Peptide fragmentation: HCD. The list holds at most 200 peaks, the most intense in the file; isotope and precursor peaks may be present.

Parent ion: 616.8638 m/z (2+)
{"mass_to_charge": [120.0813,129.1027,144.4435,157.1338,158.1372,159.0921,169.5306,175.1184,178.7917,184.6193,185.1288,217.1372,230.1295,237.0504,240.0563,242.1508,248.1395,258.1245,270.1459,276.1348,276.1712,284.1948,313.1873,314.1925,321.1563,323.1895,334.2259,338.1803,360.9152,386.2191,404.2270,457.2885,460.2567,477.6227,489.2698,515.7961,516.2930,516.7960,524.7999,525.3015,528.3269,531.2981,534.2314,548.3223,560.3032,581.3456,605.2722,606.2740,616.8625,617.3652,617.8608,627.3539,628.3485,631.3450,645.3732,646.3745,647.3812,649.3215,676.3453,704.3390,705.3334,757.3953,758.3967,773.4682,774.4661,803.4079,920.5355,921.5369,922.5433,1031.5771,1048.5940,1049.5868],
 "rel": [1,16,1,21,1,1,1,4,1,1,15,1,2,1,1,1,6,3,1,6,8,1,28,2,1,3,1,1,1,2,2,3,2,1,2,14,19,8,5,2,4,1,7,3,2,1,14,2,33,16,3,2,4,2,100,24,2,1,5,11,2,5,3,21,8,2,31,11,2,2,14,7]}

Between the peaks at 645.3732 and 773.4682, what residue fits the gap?
The gap amounts to 128.0950; the matching residue is lysine (K) at residue mass 128.0950.

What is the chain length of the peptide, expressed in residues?
10 amino acid residues.

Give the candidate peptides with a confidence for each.
AIQFKPPLYR (confident)

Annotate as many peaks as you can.
- 645.3732: y5
- 616.8625: precursor²⁺
- 920.5355: y7
- 313.1873: b3
- 646.3745: y5+i
- 773.4682: y6
- 157.1338: a2
- 516.2930: y8-NH3²⁺
- 617.3652: precursor²⁺+i
- 185.1288: b2
- 1048.5940: y8
- 921.5369: y7+i
- 276.1712: internal FK
- 516.7960: y8-NH3²⁺+i
- 774.4661: y6+i
- 248.1395: internal QF-CO
- 276.1348: internal QF
- 524.7999: y8²⁺
- 175.1184: y1
- 628.3485: y5-NH3
- 323.1895: y5²⁺
- 548.3223: y4
- 314.1925: b3+i
- 922.5433: y7+2i
- 460.2567: b4
- 525.3015: y8²⁺+i
- 404.2270: internal QFK
- 1031.5771: y8-NH3
- 647.3812: y5+2i
- 531.2981: y4-NH3
- 321.1563: y2-NH3
- 338.1803: y2
- 242.1508: internal IQ
- 581.3456: y9²⁺
- 158.1372: a2+i
- 120.0813: Imm-F

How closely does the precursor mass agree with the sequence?
We calculate m/z 616.8611, so the error is +4.3 ppm.